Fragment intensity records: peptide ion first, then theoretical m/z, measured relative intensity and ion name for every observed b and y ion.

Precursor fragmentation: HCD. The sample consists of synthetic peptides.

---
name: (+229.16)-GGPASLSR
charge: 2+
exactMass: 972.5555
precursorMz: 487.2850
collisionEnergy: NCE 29
peak_mz: [175.1190, 599.3350, 799.4511, 712.4191, 512.3030, 344.2131, 287.1917, 630.3569, 687.3784, 262.1510, 375.2350]
relInt: [100, 75, 72, 71, 34, 20, 18, 16, 13, 11, 5]
label: ["y(1)", "b(5)", "b(7)", "b(6)", "b(4)", "b(2)", "b(1)", "y(6)", "y(7)", "y(2)", "y(3)"]

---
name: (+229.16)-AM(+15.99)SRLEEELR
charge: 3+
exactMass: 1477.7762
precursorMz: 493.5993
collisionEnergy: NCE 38
peak_mz: [288.2030, 175.1190, 472.7616, 596.2975, 546.2882, 675.3308, 516.2776, 417.2456, 788.4149, 531.7762, 301.2073, 448.2427, 467.2549, 652.8395, 346.1916, 535.2748, 394.7111, 589.7953]
relInt: [100, 47, 37, 27, 26, 22, 19, 17, 16, 11, 10, 9, 7, 4, 3, 2, 1, 1]
label: ["y(2)", "y(1)", "y(7)++", "b(8)++", "y(4)", "y(5)", "y(8)++", "y(3)", "y(6)", "b(7)++", "b(1)", "b(2)", "b(6)++", "b(9)++", "b(4)++", "b(3)", "y(6)++", "y(9)++"]

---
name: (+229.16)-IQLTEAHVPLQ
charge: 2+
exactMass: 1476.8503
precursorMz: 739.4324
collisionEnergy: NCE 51
peak_mz: [471.3128, 814.4872, 343.2543, 685.4446, 584.3969, 147.0764, 260.1605, 885.5243, 357.2133]
relInt: [100, 68, 56, 55, 51, 41, 18, 13, 3]
label: ["b(2)", "b(5)", "b(1)", "b(4)", "b(3)", "y(1)", "y(2)", "b(6)", "y(3)"]

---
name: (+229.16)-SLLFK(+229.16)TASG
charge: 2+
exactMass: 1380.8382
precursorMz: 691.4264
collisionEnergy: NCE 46
peak_mz: [430.2863, 317.2022, 543.3704, 690.4388, 692.4140, 839.4824, 524.3520, 952.5665, 574.8758, 533.3289, 1065.6505]
relInt: [100, 86, 84, 32, 15, 12, 7, 5, 4, 3, 2]
label: ["b(2)", "b(1)", "b(3)", "b(4)", "y(5)", "y(6)", "b(5)++", "y(7)", "b(6)++", "y(8)++", "y(8)"]

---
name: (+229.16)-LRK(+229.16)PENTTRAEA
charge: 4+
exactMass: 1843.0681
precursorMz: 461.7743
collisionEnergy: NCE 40
peak_mz: [547.2834, 762.3741, 648.3311, 250.1813, 361.5744, 343.2543, 988.4694, 466.9538, 399.5887, 433.2713, 541.8580, 699.9271, 891.4166, 286.2093, 446.2358, 673.3673, 219.0975, 499.3554, 598.8794]
relInt: [100, 91, 86, 82, 82, 73, 73, 55, 41, 41, 36, 36, 27, 23, 23, 23, 18, 14, 14]
label: ["y(5)", "y(7)", "y(6)", "b(2)++", "b(5)+++", "b(1)", "y(9)", "b(8)+++", "b(6)+++", "b(7)+++", "b(5)++", "b(8)++", "y(8)", "b(3)+++", "y(4)", "y(10)++", "y(2)", "b(2)", "b(6)++"]